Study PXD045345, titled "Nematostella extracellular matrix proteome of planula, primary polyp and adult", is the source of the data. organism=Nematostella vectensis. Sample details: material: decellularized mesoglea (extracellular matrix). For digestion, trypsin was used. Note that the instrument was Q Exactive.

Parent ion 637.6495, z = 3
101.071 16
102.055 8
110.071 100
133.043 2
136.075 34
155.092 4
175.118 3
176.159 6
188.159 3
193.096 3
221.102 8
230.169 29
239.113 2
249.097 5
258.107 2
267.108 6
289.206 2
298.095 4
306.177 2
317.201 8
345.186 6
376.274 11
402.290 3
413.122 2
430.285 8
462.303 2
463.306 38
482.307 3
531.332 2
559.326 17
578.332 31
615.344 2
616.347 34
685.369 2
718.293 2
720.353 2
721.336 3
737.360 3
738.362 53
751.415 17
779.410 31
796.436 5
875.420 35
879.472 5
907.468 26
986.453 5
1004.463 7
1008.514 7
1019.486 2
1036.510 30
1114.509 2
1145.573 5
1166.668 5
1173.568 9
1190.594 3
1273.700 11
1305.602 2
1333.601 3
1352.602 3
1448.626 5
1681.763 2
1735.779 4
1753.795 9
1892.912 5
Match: [TMT6plex]-SLEGYQEHC[Carbamidomethyl]DSK[TMT6plex]
Confidence: 0.99
Elemental formula: C75[13C]8H129N19[15N]2O28S | Explained intensity: 87% | Bonds covered: 11 of 11 | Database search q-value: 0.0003 | Protein match: Tetratricopeptide repeat protein 8 (NEMVEDRAFT_v1g159317, A7RIW9) | Taxon: Nematostella vectensis | Precursor neutral mass: 1909.927 Da
Ion assignments:
immonium Q: 101.07
immonium E: 102.06
immonium H: 110.07
immonium C(cam): 133.04
immonium Y: 136.08
cleaved tag: 230.17
internal EH-CO: 239.11
internal EH-H2O: 249.10
internal QE: 258.11
internal EH: 267.11
a1: 289.21
internal HC[Carbamidomethyl]: 298.10
b1: 317.20
y1: 376.27
a2: 402.29
internal HC[Carbamidomethyl]D: 413.12
b2: 430.29
y2: 463.31
a3: 531.33
b3: 559.33
y3: 578.33
b4: 616.35
y4-H2O: 720.35
y4-NH3: 721.34
y4: 738.36
a5: 751.42
b5: 779.41
y5: 875.42
a6: 879.47
b6: 907.47
y6-H2O: 986.45
y6: 1004.46
a7: 1008.51
b7-NH3: 1019.49
b7: 1036.51
y7-H2O: 1114.51
a8: 1145.57
b8: 1173.57
a9: 1305.60
b9: 1333.60
y9: 1352.60
b10: 1448.63